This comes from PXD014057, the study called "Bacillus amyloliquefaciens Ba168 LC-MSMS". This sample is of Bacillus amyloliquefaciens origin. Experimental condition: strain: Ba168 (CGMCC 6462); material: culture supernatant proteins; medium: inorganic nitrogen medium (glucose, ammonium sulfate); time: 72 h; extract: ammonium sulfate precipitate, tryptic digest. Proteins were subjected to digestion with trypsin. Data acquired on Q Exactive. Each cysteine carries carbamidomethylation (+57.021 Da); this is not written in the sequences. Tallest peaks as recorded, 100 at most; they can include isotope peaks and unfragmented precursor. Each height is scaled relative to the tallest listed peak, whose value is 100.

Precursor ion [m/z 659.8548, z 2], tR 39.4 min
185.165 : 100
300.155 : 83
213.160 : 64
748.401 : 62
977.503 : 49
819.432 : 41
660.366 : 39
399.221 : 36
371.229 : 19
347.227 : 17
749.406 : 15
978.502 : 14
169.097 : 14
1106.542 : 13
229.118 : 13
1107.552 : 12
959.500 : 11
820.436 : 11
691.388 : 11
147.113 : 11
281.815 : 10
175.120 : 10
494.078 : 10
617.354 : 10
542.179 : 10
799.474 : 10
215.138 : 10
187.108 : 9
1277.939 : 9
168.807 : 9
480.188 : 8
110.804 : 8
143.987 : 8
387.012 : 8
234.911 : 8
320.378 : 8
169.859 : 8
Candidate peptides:
1. VLEGTAGGGMVTVK, probability 0.99
Modified residues: none | Calculated monoisotopic mass: 1317.6962 Da | Error: -0.9 ppm | Explained intensity: 72% | Backbone bonds with an ion: 8 of 13 | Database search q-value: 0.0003 | Protein: Nucleoid-associated protein BKP66_19455 (BKP66_19455, A0A9Q3LLM4) | Neutral mass: 1317.695 Da | Residues whose order the peaks leave open: V1-L2, G8-V11, T12-V13
Peak labels:
147.113 y1
347.227 y3
691.388 y7
748.401 y8
819.432 y9
977.503 y11
1106.542 y12
213.160 b2
399.221 b4
959.500 y11-H2O
185.165 a2
371.229 a4
300.155 internal LEG
749.406 y8 iso1
820.436 y9 iso1
978.502 y11 iso1
1107.552 y12 iso1